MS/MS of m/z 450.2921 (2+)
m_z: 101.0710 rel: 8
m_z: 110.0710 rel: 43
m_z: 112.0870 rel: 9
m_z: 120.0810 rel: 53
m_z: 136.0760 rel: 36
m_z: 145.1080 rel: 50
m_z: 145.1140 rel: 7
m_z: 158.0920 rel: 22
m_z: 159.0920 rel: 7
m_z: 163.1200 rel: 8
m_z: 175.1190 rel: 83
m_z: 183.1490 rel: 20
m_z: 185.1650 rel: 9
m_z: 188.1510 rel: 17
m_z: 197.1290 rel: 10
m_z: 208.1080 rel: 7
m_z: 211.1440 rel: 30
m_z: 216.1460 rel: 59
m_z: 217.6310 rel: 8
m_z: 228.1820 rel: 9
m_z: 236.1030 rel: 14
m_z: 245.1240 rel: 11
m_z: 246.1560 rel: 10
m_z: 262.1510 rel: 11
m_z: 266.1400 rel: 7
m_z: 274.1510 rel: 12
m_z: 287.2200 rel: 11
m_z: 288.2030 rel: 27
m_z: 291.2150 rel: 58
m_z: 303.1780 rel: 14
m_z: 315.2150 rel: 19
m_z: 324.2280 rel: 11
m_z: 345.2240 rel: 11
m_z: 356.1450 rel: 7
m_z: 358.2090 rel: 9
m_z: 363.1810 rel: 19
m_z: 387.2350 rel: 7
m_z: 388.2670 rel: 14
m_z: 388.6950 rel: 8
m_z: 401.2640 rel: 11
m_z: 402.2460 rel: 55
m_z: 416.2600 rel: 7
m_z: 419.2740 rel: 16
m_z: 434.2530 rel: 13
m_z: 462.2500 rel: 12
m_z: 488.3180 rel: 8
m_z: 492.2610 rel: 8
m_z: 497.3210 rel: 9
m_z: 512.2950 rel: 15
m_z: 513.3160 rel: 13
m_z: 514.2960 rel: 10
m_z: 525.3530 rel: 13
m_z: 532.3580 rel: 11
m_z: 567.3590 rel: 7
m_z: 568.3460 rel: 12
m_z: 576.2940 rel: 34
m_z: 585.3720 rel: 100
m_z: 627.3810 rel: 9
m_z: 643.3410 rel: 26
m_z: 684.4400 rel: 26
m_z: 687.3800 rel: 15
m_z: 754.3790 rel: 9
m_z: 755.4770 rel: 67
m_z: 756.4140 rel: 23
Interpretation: (itraq4)-AVPLISR
ID confidence: very strong
Bond coverage: 6 of 6
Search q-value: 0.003
Source protein: Protein DOP1B (Dop1b, Q3UHQ6)
Taxon: Mus musculus
Measured neutral mass: 898.570 Da
Peak identities:
m/z 175.1190: y1+
m/z 262.1510: y2+
m/z 488.3180: y4+
m/z 585.3720: y5+
m/z 684.4400: y6+
m/z 216.1460: b1+
m/z 315.2150: b2+
m/z 525.3530: b4+
m/z 158.0920: y1-NH3+
m/z 245.1240: y2-NH3+
m/z 358.2090: y3-NH3+
m/z 567.3590: y5-H2O+
m/z 568.3460: y5-NH3+
m/z 188.1510: a1+
m/z 287.2200: a2+
m/z 324.2280: int. PLI
m/z 112.0870: immonium R-NH3
m/z 145.1080: tag ion

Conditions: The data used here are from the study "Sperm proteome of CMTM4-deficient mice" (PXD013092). The sample comes from Mus musculus. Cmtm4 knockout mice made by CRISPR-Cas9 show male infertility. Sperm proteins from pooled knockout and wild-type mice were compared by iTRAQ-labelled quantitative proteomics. Sample details: material: sperm; itraq mix: Cmtm4 knockout and wild type. Enzyme used for proteolysis: trypsin. Note that the instrument was Q Exactive.